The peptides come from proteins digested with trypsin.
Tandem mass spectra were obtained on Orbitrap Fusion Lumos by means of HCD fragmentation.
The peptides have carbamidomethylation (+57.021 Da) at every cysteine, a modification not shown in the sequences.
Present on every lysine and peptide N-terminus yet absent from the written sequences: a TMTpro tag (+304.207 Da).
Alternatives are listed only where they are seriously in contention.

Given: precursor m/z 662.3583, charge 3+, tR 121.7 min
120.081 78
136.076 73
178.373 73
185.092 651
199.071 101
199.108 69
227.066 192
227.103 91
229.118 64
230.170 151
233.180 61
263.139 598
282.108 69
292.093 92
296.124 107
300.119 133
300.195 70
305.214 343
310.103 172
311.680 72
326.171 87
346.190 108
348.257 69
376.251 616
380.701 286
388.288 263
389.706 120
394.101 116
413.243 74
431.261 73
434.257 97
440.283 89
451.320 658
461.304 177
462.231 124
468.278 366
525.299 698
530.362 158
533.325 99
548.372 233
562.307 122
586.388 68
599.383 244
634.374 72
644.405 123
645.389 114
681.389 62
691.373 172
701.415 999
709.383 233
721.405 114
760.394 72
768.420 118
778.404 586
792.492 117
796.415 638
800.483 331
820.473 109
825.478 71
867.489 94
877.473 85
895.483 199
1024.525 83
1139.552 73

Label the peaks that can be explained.
263.139 y2 +PF; 792.492 y4 +PK; 376.251 b1 +A; 586.388 b3 +PL; 701.415 b4 +D; 800.483 b5 +V; 431.261 y5-H3PO4^2; 796.415 y11-H2O^2; 348.257 a1; 326.171 internal PLD; 394.101 internal PES[Phospho]; 120.081 immonium F; 305.214 whole tag

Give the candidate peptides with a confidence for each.
APLDVPES[Phospho]PKPF 0.99

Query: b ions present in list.
b1, b3, b4 and b5.

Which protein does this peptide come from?
Trafficking protein particle complex subunit 12 (Trappc12, Q8K2L8), residues 331 to 342.

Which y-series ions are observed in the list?
y2 and y4.

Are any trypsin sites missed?
Zero.